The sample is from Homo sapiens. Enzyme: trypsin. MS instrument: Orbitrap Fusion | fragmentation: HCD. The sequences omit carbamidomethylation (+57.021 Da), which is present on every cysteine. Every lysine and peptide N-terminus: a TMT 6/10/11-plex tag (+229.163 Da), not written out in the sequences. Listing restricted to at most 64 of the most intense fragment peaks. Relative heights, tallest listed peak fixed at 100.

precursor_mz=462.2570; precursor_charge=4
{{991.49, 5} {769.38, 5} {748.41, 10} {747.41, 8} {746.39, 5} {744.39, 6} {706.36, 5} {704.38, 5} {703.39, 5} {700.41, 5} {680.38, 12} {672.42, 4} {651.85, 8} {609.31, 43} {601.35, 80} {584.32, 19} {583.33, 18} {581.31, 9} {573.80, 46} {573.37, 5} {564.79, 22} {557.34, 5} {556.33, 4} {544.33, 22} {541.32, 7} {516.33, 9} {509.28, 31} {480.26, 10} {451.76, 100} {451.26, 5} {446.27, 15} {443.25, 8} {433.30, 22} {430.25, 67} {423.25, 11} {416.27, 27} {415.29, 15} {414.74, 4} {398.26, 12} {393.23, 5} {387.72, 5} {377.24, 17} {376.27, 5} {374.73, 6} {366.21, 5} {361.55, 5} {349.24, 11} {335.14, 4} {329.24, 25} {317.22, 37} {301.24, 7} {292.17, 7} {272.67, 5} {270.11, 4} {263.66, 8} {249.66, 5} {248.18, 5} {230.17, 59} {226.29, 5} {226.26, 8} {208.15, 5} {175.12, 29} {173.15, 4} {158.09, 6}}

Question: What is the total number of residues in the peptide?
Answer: Residues: 13.

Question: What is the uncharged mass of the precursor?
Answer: Taking the proton mass 1.00728 off the m/z and then multiplying by 4 gives 1844.999 Da.

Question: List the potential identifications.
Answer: VSQGVEDGPDTKR [secure, 99%]

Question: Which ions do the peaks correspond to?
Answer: 451.76 is y6++, 601.35 is b4, 230.17 is intact tag, 573.80 is y8++, 317.22 is y3++, 509.28 is y7++, 175.12 is y1, 416.27 is b2, 329.24 is b1, 544.33 is b3, 564.79 is y8-H2O++, 584.32 is b4-NH3, 398.26 is b2-H2O, 423.25 is y5++, 516.33 is a3, 443.25 is y6-NH3++, 651.85 is y10++, 301.24 is a1, 158.09 is y1-NH3, 374.73 is y4++, 366.21 is y4-NH3++, 700.41 is b5, 414.74 is y5-NH3++, 672.42 is a5, 270.11 is internal DGP

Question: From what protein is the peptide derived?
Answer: SUMO-activating enzyme subunit 1 (SAE1, Q9UBE0), residues 184 to 196.

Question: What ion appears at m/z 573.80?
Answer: m/z 573.80 is identified as y8++, representing the last 8 residues (EDGPDTKR), charge 2+.